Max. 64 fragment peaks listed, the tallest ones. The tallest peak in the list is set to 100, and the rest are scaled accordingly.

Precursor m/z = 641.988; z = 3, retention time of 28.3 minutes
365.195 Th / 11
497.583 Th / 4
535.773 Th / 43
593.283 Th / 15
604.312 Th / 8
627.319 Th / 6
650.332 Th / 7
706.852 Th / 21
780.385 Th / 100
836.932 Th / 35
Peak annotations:
mz,ion
535.773,y11++
593.283,y12++ +D
706.852,y14++ +NI
780.385,y15++ +F
836.932,y16++ +I
365.195,b4+
Putative IDs:
- GGHIFNIDGAGSDGRPTPR (prob. 90%)
Molecular formula: C81H126N28O27 | Explained intensity: 90% | Cleavages seen: 5 of 18 | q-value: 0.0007 | Stretches of unproven order: G1-H3, N6-I7, G9-R19

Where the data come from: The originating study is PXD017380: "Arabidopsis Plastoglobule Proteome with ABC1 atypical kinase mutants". Sample organism: Arabidopsis thaliana. The sample: strain: Col-0; time: 2.5 weeks growth; medium: soil, 16 hour photoperiod. Digest: trypsin. Acquired on Q Exactive.